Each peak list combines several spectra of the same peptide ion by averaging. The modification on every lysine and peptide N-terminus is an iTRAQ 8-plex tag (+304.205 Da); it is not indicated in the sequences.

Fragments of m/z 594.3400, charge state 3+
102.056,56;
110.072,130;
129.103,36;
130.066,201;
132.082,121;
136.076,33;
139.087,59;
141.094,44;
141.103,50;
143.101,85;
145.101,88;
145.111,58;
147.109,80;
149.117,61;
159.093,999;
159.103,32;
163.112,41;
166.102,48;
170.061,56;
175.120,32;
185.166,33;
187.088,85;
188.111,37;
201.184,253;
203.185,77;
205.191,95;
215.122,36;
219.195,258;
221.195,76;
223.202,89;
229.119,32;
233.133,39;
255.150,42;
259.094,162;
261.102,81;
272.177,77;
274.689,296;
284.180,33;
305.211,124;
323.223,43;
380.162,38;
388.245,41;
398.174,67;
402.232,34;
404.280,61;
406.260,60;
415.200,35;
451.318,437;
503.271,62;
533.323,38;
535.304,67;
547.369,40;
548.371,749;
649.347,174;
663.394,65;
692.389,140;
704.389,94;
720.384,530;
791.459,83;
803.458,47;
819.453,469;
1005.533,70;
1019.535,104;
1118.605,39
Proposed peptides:
* TEGGAVWLDPK, probability 99%
Calculated mass: 1779.9981 Da
Protein: Tyrosine--tRNA ligase (tyrS, P0AGJ9)
Protein's organism: Escherichia coli
Residues the ladder does not order: none
Peaks accounted for:
y1: 451.318
y2: 548.371
y2²⁺: 274.689
y3: 663.394
b1: 406.260
b2: 535.304
b4: 649.347
b5: 720.384
b6: 819.453
b7: 1005.533
b8: 1118.605
a5: 692.389
a6: 791.459
LD internal: 229.119
WLD internal: 415.200
immonium E: 102.056
immonium W: 159.093
whole tag: 305.211

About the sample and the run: Sampled organism(s): Escherichia coli. How were the ions fragmented? By HCD.